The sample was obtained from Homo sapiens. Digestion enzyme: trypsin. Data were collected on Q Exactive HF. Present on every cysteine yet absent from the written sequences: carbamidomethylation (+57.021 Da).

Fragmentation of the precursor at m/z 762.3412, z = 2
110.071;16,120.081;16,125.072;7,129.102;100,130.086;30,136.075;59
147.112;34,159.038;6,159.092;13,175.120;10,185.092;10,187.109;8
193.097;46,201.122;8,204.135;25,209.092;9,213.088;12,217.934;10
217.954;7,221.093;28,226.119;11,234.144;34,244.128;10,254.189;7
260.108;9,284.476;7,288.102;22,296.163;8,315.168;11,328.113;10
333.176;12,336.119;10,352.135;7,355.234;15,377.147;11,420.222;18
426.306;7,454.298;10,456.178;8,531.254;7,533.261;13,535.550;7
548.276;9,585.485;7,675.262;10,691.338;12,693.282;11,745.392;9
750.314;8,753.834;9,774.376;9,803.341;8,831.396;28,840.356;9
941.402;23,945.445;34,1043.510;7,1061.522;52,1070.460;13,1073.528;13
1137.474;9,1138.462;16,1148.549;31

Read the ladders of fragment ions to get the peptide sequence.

Converting the precursor at m/z 762.3412 (2+) to neutral mass gives 1522.668 Da.

y ions, from the C-terminus, starting at water plus a proton (19.018):
y1 147.112: +128.094 = K
y2 234.144: +87.032 = S
y3 420.222: +186.078 = W
y4 548.276: +128.054 = Q
y6 774.376: +226.100 = a gap, perhaps E + P
y7 831.396: +57.020 = G
y8 945.445: +114.049 = N
y9 1073.528: +128.083 = K
Step from the final y ion to the whole peptide (MH+): 450.15 = a gap, not read here

Starting from a proton (1.007), the b series reads from the N-terminus:
b2 221.093: +220.086 = a gap, perhaps G + Y
b3 336.119: +115.026 = D
b(n) 693.282: +357.163 = a gap, not read here
b(n) 750.314: +57.032 = G

Given the precursor mass, the b ion at 336.119 and the y ion at 1073.528 break bonds that are 115.04 apart: D

Sequence with mass gaps: [220.086 Da]DDKNG[226.100 Da]QWSK.

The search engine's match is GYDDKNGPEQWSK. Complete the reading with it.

220.086 = GY (calculated 220.085)
226.100 = PE (calculated 226.095)
Total: 1522.669 Da calculated, 1522.668 Da from the precursor.

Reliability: 0.99
What each peak is:
147.112,y1
234.144,y2
420.222,y3
548.276,y4
774.376,y6
831.396,y7
945.445,y8
1073.528,y9
221.093,b2
336.119,b3
693.282,b6
750.314,b7
129.102,y1-H2O
130.086,y1-NH3
531.254,y4-NH3
675.262,b6-H2O
193.097,a2
753.834,precursor-NH3²⁺
136.075,imm(Y)
159.092,imm(W)